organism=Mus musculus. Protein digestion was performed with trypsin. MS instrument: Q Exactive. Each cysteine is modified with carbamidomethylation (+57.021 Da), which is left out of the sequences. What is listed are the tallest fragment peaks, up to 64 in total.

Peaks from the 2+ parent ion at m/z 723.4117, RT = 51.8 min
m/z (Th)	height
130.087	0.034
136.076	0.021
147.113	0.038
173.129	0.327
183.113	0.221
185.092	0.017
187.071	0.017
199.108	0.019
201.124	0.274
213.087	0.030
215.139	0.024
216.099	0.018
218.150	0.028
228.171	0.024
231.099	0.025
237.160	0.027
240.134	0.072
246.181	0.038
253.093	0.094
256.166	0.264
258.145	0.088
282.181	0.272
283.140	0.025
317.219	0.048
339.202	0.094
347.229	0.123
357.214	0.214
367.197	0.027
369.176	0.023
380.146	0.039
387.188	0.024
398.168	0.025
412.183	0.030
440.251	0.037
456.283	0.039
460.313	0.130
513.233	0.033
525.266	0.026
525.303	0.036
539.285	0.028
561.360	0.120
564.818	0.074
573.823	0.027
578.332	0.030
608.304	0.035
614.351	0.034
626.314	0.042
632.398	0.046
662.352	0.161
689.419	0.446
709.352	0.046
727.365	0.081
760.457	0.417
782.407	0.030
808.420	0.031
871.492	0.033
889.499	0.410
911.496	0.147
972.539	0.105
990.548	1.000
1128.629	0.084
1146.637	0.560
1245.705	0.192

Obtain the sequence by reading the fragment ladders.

With m/z 723.4117 and charge 2+, the precursor has a neutral mass of 1444.809 Da.

The y ladder begins at 19.018 (water plus a proton) and is read from the C-terminus:
y1 147.113: +128.095 = K
y2 246.181: +99.068 = V
y3 347.229: +101.048 = T
y4 460.313: +113.084 = L/I
y5 561.360: +101.047 = T
y6 632.398: +71.038 = A
y7 689.419: +57.021 = G
y8 760.457: +71.038 = A
y9 889.499: +129.042 = E
y10 990.548: +101.049 = T
y 1146.637: +156.089 = possibly R, or G + V
y 1245.705: +99.068 = V
Beyond the last y ion, up to the whole peptide (MH+): 200.11 = possibly L/I + S, or T + V

b series | from N-terminus | start H+ (1.007):
b2 201.124: +200.117 = possibly L/I + S, or T + V
b4 456.283: +255.159 = possibly R + V

Sequence with mass gaps: [gap 200.117]V[gap 156.089]TEAGATLTVK. I and L are not distinguished.

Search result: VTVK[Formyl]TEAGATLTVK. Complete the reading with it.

The gap of 200.117 is VT, calculated 200.116.
The gap of 156.089 is K[Formyl], calculated 156.090.
The peptide's calculated mass is 1444.814 Da.

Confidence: 0.90
Fragment ions: y1 147.11, y2 246.18, y3 347.23, y4 460.31, y5 561.36, y6 632.40, y7 689.42, y8 760.46, y9 889.50, y10 990.55, y11 1146.64, y11 2+ 573.82, y12 1245.71, b2 201.12, b4 456.28, y1-NH3 130.09, y2-H2O 228.17, y9-H2O 871.49, y10-H2O 972.54, y11-H2O 1128.63, y11-H2O 2+ 564.82, y12-H2O 2+ 614.35, b2-H2O 183.11, b3-H2O 282.18, a2 173.13, int. TE-H2O 213.09, int. TL 215.14, int. TE 231.10, int. K[Formyl]T-H2O 240.13, int. VK[Formyl] 256.17, int. K[Formyl]T 258.15, int. TVK[Formyl]-H2O 339.20, int. TVK[Formyl] 357.21, int. K[Formyl]TE-H2O 369.18, int. K[Formyl]TE 387.19